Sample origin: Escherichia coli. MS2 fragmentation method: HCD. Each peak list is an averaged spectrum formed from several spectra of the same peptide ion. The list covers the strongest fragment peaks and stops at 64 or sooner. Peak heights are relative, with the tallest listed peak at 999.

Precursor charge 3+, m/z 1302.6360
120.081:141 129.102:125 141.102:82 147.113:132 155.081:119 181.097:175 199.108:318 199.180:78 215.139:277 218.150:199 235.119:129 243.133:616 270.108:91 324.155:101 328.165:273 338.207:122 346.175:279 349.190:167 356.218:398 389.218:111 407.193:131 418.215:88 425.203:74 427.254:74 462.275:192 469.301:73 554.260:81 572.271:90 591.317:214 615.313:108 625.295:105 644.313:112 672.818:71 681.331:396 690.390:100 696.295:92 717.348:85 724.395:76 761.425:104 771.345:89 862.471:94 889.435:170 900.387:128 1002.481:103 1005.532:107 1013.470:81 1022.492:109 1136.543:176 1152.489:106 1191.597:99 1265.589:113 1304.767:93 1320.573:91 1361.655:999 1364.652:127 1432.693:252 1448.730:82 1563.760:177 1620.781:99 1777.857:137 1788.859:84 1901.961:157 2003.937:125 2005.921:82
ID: ELIIADN[Deamidated]VHGESGLDGPALPEPTFAPQNC[Carbamidomethyl]TAVELMAK (0.90)
Formula: C170H269N43O58S2 | Monoisotopic mass: 3904.8863 Da | Explained intensity: 68% | Cleavages seen: 17 of 36 | From protein: Pyrimidine-specific ribonucleoside hydrolase RihA (rihA, P41409) | Location: 74-110 | Order taken from the database: E1-L2, A5-L19, P20-E21, P22-F24, P26-Q27
Identified fragments:
imm(F): 120.081
y1-H2O+: 129.102
y1+: 147.113
int(GP): 155.081
int(PT-H2O): 181.097
int(PT): 199.108
a2+: 215.139
y2+: 218.150
b2+: 243.133
int(DGP): 270.108
int(PEP): 324.155
int(PTF-H2O): 328.165
b3-H2O+: 338.207
int(PTF): 346.175
y3+: 349.190
b3+: 356.218
int(PEPT): 425.203
y4+: 462.275
b4+: 469.301
int(PEPTF): 572.271
y5+: 591.317
y12-NH3++: 672.818
y12++: 681.331
y6+: 690.390
y7+: 761.425
y8+: 862.471
y16++: 889.435
y18++: 1002.481
y9+: 1022.492
y10+: 1136.543
y12+: 1361.655
y13+: 1432.693
y16+: 1777.857